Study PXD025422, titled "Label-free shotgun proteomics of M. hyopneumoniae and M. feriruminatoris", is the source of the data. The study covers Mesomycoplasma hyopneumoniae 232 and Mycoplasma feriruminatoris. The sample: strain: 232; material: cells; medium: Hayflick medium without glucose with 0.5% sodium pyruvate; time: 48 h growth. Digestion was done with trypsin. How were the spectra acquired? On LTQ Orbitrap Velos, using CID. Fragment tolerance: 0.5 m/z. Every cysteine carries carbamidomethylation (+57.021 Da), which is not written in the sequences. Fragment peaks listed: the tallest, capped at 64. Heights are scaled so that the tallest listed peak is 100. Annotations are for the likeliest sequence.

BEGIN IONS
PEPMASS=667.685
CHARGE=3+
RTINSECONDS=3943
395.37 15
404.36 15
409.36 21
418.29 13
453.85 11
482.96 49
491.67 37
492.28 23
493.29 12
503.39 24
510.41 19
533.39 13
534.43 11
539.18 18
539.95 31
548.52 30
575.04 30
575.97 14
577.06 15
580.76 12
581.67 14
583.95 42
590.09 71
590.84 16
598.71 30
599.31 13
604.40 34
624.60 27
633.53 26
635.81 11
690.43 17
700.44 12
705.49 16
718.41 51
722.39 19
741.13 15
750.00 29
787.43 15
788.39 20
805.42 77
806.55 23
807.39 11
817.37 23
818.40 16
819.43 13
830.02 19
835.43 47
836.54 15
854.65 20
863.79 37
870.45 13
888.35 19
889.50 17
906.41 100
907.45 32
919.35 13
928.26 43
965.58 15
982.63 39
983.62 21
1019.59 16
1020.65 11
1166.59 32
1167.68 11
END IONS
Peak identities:
503.39  y4
604.40  y5
718.41  y6
805.42  y7
906.41  y8
453.85  y8(2+)
1019.59  y9
510.41  y9(2+)
1166.59  y10
583.95  y10(2+)
722.39  b6
835.43  b7
418.29  b7(2+)
982.63  b8
491.67  b8(2+)
548.52  b9(2+)
598.71  b10(2+)
750.00  b13(2+)
863.79  b15(2+)
928.26  b16(2+)
787.43  y7-H2O
788.39  y7-NH3
482.96  b8-H2O(2+)
633.53  b11-H2O(2+)
854.65  b15-H2O(2+)
806.55  y7 iso1
836.54  b7 iso1
907.45  y8 iso1
983.62  b8 iso1
1020.65  y9 iso1
1167.68  y10 iso1
Possible sequences:
1. QHQINTIFITSNTNLEK (99%)
PTMs: none
Calculated monoisotopic mass: 2000.0327 Da
Intensity explained: 62%
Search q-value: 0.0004
Protein match: Transcriptional regulator (mhp101, Q601V0)
Species: Mesomycoplasma hyopneumoniae
Neutral mass: 2000.033 Da